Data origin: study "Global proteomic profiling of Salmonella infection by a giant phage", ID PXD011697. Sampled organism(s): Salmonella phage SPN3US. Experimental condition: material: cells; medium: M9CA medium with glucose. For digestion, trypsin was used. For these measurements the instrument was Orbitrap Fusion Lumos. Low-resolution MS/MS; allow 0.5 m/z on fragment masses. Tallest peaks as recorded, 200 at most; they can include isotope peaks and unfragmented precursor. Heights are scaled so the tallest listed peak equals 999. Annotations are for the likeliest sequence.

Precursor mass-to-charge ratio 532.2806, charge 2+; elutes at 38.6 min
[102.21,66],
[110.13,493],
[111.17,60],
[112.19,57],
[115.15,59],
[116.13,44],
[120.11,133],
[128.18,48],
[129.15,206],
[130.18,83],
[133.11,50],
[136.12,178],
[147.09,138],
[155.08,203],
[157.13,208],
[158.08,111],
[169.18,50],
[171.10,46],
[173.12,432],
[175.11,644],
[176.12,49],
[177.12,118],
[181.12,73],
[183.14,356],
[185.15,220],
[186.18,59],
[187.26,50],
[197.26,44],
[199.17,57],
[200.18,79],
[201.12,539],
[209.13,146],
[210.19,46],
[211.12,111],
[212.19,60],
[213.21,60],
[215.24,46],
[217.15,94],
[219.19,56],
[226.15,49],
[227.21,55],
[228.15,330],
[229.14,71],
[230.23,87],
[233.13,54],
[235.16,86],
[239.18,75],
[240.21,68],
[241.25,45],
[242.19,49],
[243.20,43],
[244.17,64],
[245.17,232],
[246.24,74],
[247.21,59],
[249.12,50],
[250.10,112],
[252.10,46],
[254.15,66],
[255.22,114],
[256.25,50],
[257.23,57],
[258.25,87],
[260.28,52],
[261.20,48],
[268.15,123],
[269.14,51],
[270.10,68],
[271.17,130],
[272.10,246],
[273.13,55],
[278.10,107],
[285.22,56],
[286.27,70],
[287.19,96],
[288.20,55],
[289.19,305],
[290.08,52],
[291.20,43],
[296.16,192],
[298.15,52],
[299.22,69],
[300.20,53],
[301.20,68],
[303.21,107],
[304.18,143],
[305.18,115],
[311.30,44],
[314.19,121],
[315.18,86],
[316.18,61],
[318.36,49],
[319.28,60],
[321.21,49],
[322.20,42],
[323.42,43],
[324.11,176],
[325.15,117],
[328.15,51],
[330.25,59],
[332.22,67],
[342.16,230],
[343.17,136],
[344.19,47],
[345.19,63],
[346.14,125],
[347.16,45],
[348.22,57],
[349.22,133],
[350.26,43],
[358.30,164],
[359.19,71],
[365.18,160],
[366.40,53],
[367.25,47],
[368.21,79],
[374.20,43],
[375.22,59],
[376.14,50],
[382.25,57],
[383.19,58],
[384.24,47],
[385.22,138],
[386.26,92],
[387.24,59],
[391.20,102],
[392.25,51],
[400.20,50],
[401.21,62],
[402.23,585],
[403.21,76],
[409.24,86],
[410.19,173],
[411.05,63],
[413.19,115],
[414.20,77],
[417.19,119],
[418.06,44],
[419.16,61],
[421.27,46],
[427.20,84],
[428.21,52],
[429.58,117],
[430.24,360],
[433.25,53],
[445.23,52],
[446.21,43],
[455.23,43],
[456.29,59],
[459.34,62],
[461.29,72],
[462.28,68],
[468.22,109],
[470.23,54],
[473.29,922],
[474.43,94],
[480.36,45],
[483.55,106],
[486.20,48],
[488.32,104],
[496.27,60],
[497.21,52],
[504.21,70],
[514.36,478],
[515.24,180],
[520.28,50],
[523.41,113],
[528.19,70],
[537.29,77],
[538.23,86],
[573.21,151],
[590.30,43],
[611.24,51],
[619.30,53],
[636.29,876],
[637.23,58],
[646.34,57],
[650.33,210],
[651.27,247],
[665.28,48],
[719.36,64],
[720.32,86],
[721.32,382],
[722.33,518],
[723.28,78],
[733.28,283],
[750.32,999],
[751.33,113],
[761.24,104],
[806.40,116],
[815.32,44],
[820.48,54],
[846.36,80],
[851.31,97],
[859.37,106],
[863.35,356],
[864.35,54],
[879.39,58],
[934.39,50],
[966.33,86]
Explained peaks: 136.12 = immonium Y; 157.13 = y1-H2O; 173.12 = a2; 175.11 = y1; 183.14 = b2-H2O; 201.12 = b2; 271.17 = y2-H2O; 272.10 = y2-NH3; 289.19 = y2; 296.16 = b3-H2O; 314.19 = b3; 385.22 = y3-NH3; 402.23 = y3; 403.21 = y3 13C; 410.19 = b4-H2O; 411.05 = b4-H2O 13C; 473.29 = y4; 474.43 = y4 13C; 523.41 = precursor-H2O++; 573.21 = b5-H2O; 636.29 = y5; 637.23 = y5 13C; 750.32 = y6; 751.33 = y6 13C; 863.35 = y7; 864.35 = y7 13C
Top hit: EALNYAINR
Match probability: 0.99
Modifications: none
Theoretical neutral mass: 1062.5458 Da
Precursor error: +0.8 ppm
Intensity explained: 34%
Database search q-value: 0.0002
Stretches of unproven order: E1-A2